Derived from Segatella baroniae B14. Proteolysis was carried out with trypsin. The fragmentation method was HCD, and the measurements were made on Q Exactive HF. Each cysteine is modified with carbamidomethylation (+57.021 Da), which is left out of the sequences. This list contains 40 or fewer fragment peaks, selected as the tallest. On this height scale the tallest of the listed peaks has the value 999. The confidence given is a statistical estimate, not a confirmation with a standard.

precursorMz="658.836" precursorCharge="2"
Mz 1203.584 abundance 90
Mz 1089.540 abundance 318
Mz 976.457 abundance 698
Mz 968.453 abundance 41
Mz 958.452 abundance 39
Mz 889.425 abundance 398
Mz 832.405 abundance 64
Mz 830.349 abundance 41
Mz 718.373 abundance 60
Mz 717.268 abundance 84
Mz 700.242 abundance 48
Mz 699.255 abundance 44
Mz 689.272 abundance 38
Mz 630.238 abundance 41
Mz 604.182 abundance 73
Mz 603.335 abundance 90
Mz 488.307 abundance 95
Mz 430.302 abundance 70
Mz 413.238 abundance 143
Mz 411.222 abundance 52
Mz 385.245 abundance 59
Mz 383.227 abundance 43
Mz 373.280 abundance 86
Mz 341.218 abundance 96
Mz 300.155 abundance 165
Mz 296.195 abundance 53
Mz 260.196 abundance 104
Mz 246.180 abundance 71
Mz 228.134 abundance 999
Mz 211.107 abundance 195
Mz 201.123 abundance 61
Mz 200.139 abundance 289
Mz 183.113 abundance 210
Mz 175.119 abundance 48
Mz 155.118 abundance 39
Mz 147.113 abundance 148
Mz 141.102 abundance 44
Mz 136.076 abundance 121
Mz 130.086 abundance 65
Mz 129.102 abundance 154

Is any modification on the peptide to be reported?
Negative.

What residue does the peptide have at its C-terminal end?
K = lysine.

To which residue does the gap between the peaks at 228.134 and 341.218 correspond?
The residue mass of leucine or isoleucine (L/I) is 113.084, which matches the gap of 113.084.

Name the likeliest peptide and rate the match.
INLSGNDDDILK
Confidence: 0.99
Could also be: none found

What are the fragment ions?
{"147.11": "y(1)+ +K", "260.20": "y(2)+ +L", "373.28": "y(3)+ +I", "488.31": "y(4)+ +D", "603.34": "y(5)+ +D", "832.41": "y(7)+ +ND", "889.43": "y(8)+ +G", "976.46": "y(9)+ +S", "1089.54": "y(10)+ +L", "1203.58": "y(11)+ +N", "228.13": "b(2)+ +IN", "341.22": "b(3)+ +L", "129.10": "y(1)-H2O+", "130.09": "y(1)-NH3+", "958.45": "y(9)-H2O+", "211.11": "b(2)-NH3+", "411.22": "b(4)-NH3+", "200.14": "a(2)+", "183.11": "internal-LS-H2O", "201.12": "internal-LS"}

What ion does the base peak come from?
The signal at m/z 228.134 is annotated b(2)+: the first 2 residues (IN), charge 1+.

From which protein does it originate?
PorT (PBR_1109, D8E019), residues 165 to 176.

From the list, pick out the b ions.
b2 and b3.